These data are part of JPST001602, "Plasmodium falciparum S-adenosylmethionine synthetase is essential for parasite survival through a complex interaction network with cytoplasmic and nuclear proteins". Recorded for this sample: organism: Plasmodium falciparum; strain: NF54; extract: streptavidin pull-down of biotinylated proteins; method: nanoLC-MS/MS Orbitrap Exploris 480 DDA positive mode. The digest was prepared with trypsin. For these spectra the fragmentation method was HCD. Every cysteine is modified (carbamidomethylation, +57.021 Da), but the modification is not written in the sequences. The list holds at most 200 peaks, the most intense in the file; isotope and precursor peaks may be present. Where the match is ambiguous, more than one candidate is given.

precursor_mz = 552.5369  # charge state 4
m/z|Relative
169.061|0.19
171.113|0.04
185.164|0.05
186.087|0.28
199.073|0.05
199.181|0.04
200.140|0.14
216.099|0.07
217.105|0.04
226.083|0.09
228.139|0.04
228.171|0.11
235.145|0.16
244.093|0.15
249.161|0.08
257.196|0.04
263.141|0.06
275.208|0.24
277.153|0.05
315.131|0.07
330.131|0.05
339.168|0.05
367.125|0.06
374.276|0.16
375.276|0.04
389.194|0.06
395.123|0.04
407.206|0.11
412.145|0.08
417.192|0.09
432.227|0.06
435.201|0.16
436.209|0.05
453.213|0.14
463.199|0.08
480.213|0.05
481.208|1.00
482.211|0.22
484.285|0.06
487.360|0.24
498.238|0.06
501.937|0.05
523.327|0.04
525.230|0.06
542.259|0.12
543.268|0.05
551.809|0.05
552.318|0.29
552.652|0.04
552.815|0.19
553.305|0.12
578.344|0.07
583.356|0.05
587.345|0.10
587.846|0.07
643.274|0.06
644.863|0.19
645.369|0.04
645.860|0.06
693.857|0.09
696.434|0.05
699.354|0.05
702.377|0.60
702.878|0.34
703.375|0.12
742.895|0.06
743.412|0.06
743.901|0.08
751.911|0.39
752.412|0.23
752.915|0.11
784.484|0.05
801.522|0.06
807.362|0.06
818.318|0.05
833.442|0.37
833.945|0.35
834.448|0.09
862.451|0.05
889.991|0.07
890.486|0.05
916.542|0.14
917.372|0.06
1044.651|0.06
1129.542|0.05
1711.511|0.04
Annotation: b2-NH3 = 169.061; b2 = 186.087; int. TN = 216.099; int. NE-H2O = 226.083; int. VK = 228.171; int. YV-CO = 235.145; int. NE = 244.093; int. LY-CO = 249.161; y2-H2O = 257.196; int. YV = 263.141; y2 = 275.208; int. LY = 277.153; b3 = 315.131; int. VDD = 330.131; y3 = 374.276; y3 iso1 = 375.276; b4-NH3 = 412.145; y4 = 487.360; b5-NH3 = 525.230; b5 = 542.259; y10-H2O++ = 578.344; y10++ = 587.345; y10++ iso1 = 587.846; y11++ = 644.863; y11++ iso1 = 645.369; y12-NH3++ = 693.857; y12++ = 702.377; y12++ iso1 = 702.878; y12++ iso2 = 703.375; y13-H2O++ = 742.895; y13++ = 751.911; y13++ iso1 = 752.412; y13++ iso2 = 752.915; y7-NH3 = 784.484; y7 = 801.522; y14++ = 833.442; y14++ iso1 = 833.945; y14++ iso2 = 834.448; y15++ = 889.991; y15++ iso1 = 890.486; y8 = 916.542; y9 = 1044.651
Sequences that fit: {"ANENLYVDDEKDTNVLVKK": "99%"}
Elemental formula: C95H155N25O35
Monoisotopic mass: 2206.1117 Da
Precursor mass error: +3.1 ppm
Matched intensity: 58%
Backbone bonds with an ion: 14 of 18
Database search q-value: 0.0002
Precursor neutral mass: 2206.118 Da
Stretches of unproven order: A1-N2, T13-V15